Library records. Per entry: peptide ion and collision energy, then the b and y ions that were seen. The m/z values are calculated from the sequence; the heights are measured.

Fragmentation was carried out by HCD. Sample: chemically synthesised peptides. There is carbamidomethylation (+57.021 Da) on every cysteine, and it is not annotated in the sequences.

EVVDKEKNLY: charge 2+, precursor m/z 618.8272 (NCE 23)
- picco 182.08 int. 155 y1
- picco 229.12 int. 735 b2
- picco 295.17 int. 361 y2
- picco 328.19 int. 156 b3
- picco 397.72 int. 63 y6²⁺
- picco 409.21 int. 92 y3
- picco 414.73 int. 67 b7²⁺
- picco 443.21 int. 137 b4
- picco 455.24 int. 90 y7²⁺
- picco 471.75 int. 119 b8²⁺
- picco 504.77 int. 1000 y8²⁺
- picco 528.29 int. 894 b9²⁺
- picco 537.30 int. 251 y4
- picco 554.31 int. 295 y9²⁺
- picco 571.31 int. 62 b5
- picco 666.35 int. 193 y5
- picco 700.35 int. 87 b6
- picco 794.44 int. 249 y6
- picco 828.45 int. 219 b7
- picco 909.47 int. 457 y7
- picco 942.49 int. 178 b8
- picco 1008.54 int. 528 y8
- picco 1055.57 int. 53 b9

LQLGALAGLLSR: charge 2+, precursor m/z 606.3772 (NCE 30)
- picco 175.12 int. 56 y1
- picco 242.15 int. 1000 b2
- picco 262.15 int. 51 y2
- picco 355.23 int. 201 b3
- picco 375.24 int. 55 y3
- picco 412.26 int. 34 b4
- picco 483.29 int. 70 b5
- picco 485.81 int. 15 y10²⁺
- picco 488.32 int. 23 y4
- picco 545.34 int. 293 y5
- picco 549.84 int. 46 y11²⁺
- picco 596.38 int. 34 b6
- picco 616.38 int. 312 y6
- picco 667.41 int. 29 b7
- picco 729.46 int. 239 y7
- picco 800.50 int. 115 y8
- picco 857.52 int. 579 y9
- picco 970.60 int. 855 y10

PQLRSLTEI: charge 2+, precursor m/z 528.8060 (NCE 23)
- picco 132.10 int. 148 y1
- picco 226.12 int. 193 b2
- picco 261.14 int. 90 y2
- picco 339.20 int. 40 b3
- picco 348.21 int. 39 b6²⁺
- picco 362.19 int. 77 y3
- picco 398.74 int. 115 b7²⁺
- picco 463.26 int. 1000 b8²⁺
- picco 475.28 int. 8 y4
- picco 480.28 int. 17 y8²⁺
- picco 495.30 int. 39 b4
- picco 582.34 int. 10 b5
- picco 695.42 int. 163 b6
- picco 718.41 int. 71 y6
- picco 796.47 int. 263 b7
- picco 831.49 int. 295 y7
- picco 925.51 int. 330 b8
- picco 959.55 int. 129 y8

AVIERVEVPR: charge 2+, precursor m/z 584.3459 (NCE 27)
- picco 171.11 int. 107 b2
- picco 175.12 int. 463 y1
- picco 272.17 int. 249 y2
- picco 284.20 int. 75 b3
- picco 371.24 int. 838 y3
- picco 378.23 int. 705 y6²⁺
- picco 569.34 int. 117 b5
- picco 599.35 int. 253 y5
- picco 797.45 int. 1000 b7
- picco 896.52 int. 684 b8
- picco 993.57 int. 182 b9

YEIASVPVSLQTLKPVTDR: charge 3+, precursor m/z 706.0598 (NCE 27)
- picco 175.12 int. 34 y1
- picco 293.11 int. 450 b2
- picco 391.19 int. 8 y3
- picco 406.20 int. 102 b3
- picco 477.23 int. 40 b4
- picco 529.30 int. 5 y9²⁺
- picco 564.27 int. 15 b5
- picco 585.85 int. 10 y10²⁺
- picco 587.31 int. 91 y5
- picco 629.36 int. 48 y11²⁺
- picco 663.33 int. 17 b6
- picco 678.90 int. 16 y12²⁺
- picco 715.41 int. 40 y6
- picco 727.42 int. 1000 y13²⁺
- picco 776.96 int. 138 y14²⁺
- picco 820.47 int. 313 y15²⁺
- picco 855.99 int. 388 y16²⁺
- picco 912.53 int. 290 y17²⁺
- picco 914.02 int. 46 b17²⁺
- picco 929.54 int. 34 y8
- picco 977.05 int. 24 y18²⁺
- picco 1057.60 int. 29 y9
- picco 1059.57 int. 5 b10
- picco 1170.68 int. 11 y10
- picco 1257.72 int. 19 y11
- picco 1356.78 int. 5 y12
- picco 1453.84 int. 42 y13

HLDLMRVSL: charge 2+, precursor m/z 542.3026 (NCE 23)
- picco 110.07 int. 226 imm(H)
- picco 132.10 int. 15 y1
- picco 219.13 int. 25 y2
- picco 251.15 int. 671 b2
- picco 318.20 int. 8 y3
- picco 366.18 int. 96 b3
- picco 383.71 int. 35 b6²⁺
- picco 433.24 int. 53 b7²⁺
- picco 474.30 int. 30 y4
- picco 476.76 int. 116 b8²⁺
- picco 479.26 int. 44 b4
- picco 605.34 int. 77 y5
- picco 610.30 int. 18 b5
- picco 718.43 int. 154 y6
- picco 766.40 int. 12 b6
- picco 833.45 int. 1000 y7
- picco 865.47 int. 10 b7
- picco 946.54 int. 358 y8
- picco 952.50 int. 15 b8

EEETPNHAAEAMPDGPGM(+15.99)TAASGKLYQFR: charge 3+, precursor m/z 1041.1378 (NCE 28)
- picco 175.12 int. 177 y1
- picco 259.09 int. 94 b2
- picco 322.19 int. 136 y2
- picco 388.14 int. 71 b3
- picco 450.25 int. 205 y3
- picco 456.26 int. 34 y7²⁺
- picco 489.18 int. 59 b4
- picco 499.77 int. 114 y8²⁺
- picco 535.29 int. 117 y9²⁺
- picco 554.73 int. 42 b10²⁺
- picco 570.81 int. 113 y10²⁺
- picco 590.25 int. 104 b11²⁺
- picco 613.31 int. 376 y4
- picco 621.34 int. 131 y11²⁺
- picco 694.85 int. 73 y12²⁺
- picco 726.39 int. 354 y5
- picco 771.89 int. 349 y14²⁺
- picco 800.40 int. 984 y15²⁺
- picco 837.34 int. 197 b7
- picco 854.49 int. 112 y6
- picco 906.44 int. 1000 y17²⁺
- picco 908.37 int. 260 b8
- picco 911.51 int. 448 y7
- picco 971.96 int. 76 y18²⁺
- picco 979.41 int. 188 b9
- picco 991.40 int. 41 b19²⁺
- picco 998.54 int. 744 y8
- picco 1007.48 int. 112 y19²⁺
- picco 1069.58 int. 711 y9
- picco 1107.52 int. 87 y21²⁺
- picco 1108.45 int. 267 b10
- picco 1140.62 int. 494 y10
- picco 1143.04 int. 132 y22²⁺
- picco 1179.49 int. 481 b11
- picco 1211.57 int. 90 y23²⁺
- picco 1241.66 int. 424 y11
- picco 1310.53 int. 986 b12
- picco 1317.12 int. 77 y25²⁺
- picco 1522.61 int. 221 b14
- picco 1579.63 int. 139 b15
- picco 1599.79 int. 64 y15
- picco 1811.87 int. 60 y17

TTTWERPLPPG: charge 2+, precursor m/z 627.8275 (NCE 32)
- picco 173.09 int. 273 y2
- picco 203.10 int. 103 b2
- picco 270.14 int. 1000 y3
- picco 304.15 int. 6 b3
- picco 388.19 int. 20 b6²⁺
- picco 436.72 int. 46 b7²⁺
- picco 480.28 int. 13 y5
- picco 490.23 int. 7 b4
- picco 493.26 int. 39 b8²⁺
- picco 541.79 int. 40 b9²⁺
- picco 590.31 int. 6 b10²⁺
- picco 636.38 int. 78 y6
- picco 765.43 int. 223 y7
- picco 775.37 int. 83 b6
- picco 872.43 int. 49 b7
- picco 951.50 int. 278 y8
- picco 985.51 int. 650 b8
- picco 1052.55 int. 321 y9
- picco 1082.56 int. 13 b9

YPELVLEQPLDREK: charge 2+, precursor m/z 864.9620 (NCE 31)
- picco 147.11 int. 21 y1
- picco 261.12 int. 207 b2
- picco 276.16 int. 14 y2
- picco 390.17 int. 430 b3
- picco 432.26 int. 238 y3
- picco 443.24 int. 13 y7²⁺
- picco 503.25 int. 325 b4
- picco 547.28 int. 50 y4
- picco 564.31 int. 43 y9²⁺
- picco 602.32 int. 300 b5
- picco 613.84 int. 29 y10²⁺
- picco 660.37 int. 18 y5
- picco 670.38 int. 134 y11²⁺
- picco 715.40 int. 112 b6
- picco 727.39 int. 17 b12²⁺
- picco 734.90 int. 92 y12²⁺
- picco 757.42 int. 677 y6
- picco 783.43 int. 561 y13²⁺
- picco 791.91 int. 48 b13²⁺
- picco 844.45 int. 114 b7
- picco 885.48 int. 407 y7
- picco 972.50 int. 95 b8
- picco 1014.52 int. 583 y8
- picco 1127.61 int. 1000 y9
- picco 1226.67 int. 552 y10
- picco 1297.67 int. 34 b11
- picco 1339.76 int. 214 y11
- picco 1453.77 int. 15 b12
- picco 1468.80 int. 230 y12
- picco 1582.81 int. 13 b13

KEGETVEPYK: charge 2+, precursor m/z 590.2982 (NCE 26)
- picco 147.11 int. 289 y1
- picco 258.14 int. 108 b2
- picco 310.18 int. 86 y2
- picco 387.19 int. 17 b7²⁺
- picco 407.23 int. 877 y3
- picco 435.71 int. 46 b8²⁺
- picco 444.21 int. 61 b4
- picco 536.27 int. 115 y4
- picco 545.26 int. 13 b5
- picco 635.34 int. 66 y5
- picco 644.33 int. 110 b6
- picco 736.39 int. 174 y6
- picco 773.37 int. 628 b7
- picco 865.43 int. 36 y7
- picco 870.42 int. 47 b8
- picco 922.45 int. 790 y8
- picco 1033.48 int. 394 b9
- picco 1051.49 int. 1000 y9

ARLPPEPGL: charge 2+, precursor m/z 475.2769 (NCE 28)
- picco 132.10 int. 41 y1
- picco 189.12 int. 21 y2
- picco 219.64 int. 15 b4²⁺
- picco 228.15 int. 24 b2
- picco 268.17 int. 32 b5²⁺
- picco 286.18 int. 708 y3
- picco 332.69 int. 12 b6²⁺
- picco 341.23 int. 63 b3
- picco 381.22 int. 15 b7²⁺
- picco 409.73 int. 27 b8²⁺
- picco 438.28 int. 24 b4
- picco 512.27 int. 5 y5
- picco 535.34 int. 13 b5
- picco 609.32 int. 31 y6
- picco 664.38 int. 1000 b6
- picco 722.41 int. 8 y7
- picco 818.45 int. 90 b8

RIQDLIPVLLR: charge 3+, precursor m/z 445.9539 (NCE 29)
- picco 175.12 int. 48 y1
- picco 199.63 int. 1 b3²⁺
- picco 257.14 int. 22 b4²⁺
- picco 270.19 int. 14 b2
- picco 288.20 int. 17 y2
- picco 299.21 int. 393 y5²⁺
- picco 313.68 int. 10 b5²⁺
- picco 355.75 int. 2 y6²⁺
- picco 398.25 int. 13 b3
- picco 401.29 int. 167 y3
- picco 500.36 int. 118 y4
- picco 513.28 int. 504 b4
- picco 581.37 int. 8 b10²⁺
- picco 597.41 int. 1000 y5
- picco 626.36 int. 776 b5
- picco 710.49 int. 13 y6
- picco 739.45 int. 213 b6

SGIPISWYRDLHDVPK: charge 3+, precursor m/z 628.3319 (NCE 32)
- picco 145.06 int. 47 b2
- picco 147.11 int. 101 y1
- picco 244.17 int. 866 y2
- picco 258.14 int. 123 b3
- picco 343.23 int. 215 y3
- picco 354.71 int. 12 y6²⁺
- picco 355.20 int. 10 b4
- picco 458.26 int. 49 y4
- picco 571.80 int. 23 y9²⁺
- picco 595.32 int. 31 y5
- picco 664.84 int. 44 y10²⁺
- picco 708.36 int. 498 y11²⁺
- picco 764.90 int. 204 y12²⁺
- picco 813.43 int. 1000 y13²⁺
- picco 869.97 int. 9 y14²⁺
- picco 898.48 int. 15 y15²⁺
- picco 979.53 int. 11 y8
- picco 1415.71 int. 9 y11

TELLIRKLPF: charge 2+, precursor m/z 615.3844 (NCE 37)
- picco 166.09 int. 41 y1
- picco 231.10 int. 634 b2
- picco 263.14 int. 1000 y2
- picco 344.18 int. 186 b3
- picco 376.22 int. 26 y3
- picco 387.26 int. 6 y6²⁺
- picco 443.80 int. 30 y7²⁺
- picco 457.27 int. 57 b4
- picco 484.32 int. 68 b8²⁺
- picco 500.34 int. 55 y8²⁺
- picco 504.32 int. 14 y4
- picco 532.84 int. 9 b9²⁺
- picco 564.86 int. 13 y9²⁺
- picco 570.35 int. 11 b5
- picco 660.42 int. 110 y5
- picco 726.45 int. 62 b6
- picco 773.50 int. 290 y6
- picco 854.55 int. 430 b7
- picco 886.59 int. 362 y7
- picco 967.63 int. 253 b8
- picco 999.67 int. 437 y8
- picco 1128.71 int. 39 y9